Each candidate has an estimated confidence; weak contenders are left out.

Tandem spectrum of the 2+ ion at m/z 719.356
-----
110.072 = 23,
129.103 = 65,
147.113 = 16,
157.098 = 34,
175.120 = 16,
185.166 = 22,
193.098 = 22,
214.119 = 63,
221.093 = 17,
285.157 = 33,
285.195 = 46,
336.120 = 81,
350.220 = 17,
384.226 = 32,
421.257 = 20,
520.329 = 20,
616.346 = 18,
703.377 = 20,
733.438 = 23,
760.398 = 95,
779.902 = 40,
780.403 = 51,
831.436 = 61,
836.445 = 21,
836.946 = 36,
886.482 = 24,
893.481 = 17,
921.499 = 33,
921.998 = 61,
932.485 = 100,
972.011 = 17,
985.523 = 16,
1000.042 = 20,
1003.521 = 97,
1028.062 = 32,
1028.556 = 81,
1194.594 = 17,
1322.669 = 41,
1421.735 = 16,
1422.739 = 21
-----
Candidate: GYDVATAGSGAEALR (confidence 99%)
Modifications: none
Molecular formula: C60H96N18O23
Calculated monoisotopic mass: 1436.6896 Da
Bond coverage: 9 of 14
Protein match: Response regulator (DVU_0140, Q72FS3)
Taxon: Nitratidesulfovibrio vulgaris
Precursor neutral mass: 1436.697 Da
Residues the ladder does not order: G1-Y2, G10-L14
What each peak is: y1 (175.120) | a2 (193.098) | b2 (221.093) | b3 (336.120) | y6 (616.346) | y7 (703.377) | y8 (760.398) | y9 (831.436) | y10 (932.485) | y11 (1003.521)

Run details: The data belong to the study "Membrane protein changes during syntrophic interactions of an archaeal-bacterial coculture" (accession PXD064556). Species listed for the study: Nitratidesulfovibrio vulgaris str. Hildenborough and Methanococcus maripaludis S2. Sample conditions: material: whole cells; medium: CCMA medium, anaerobic, 37 °C; time: stationary phase. The protease used was trypsin. Which instrument and fragmentation? Orbitrap Exploris 480 and HCD.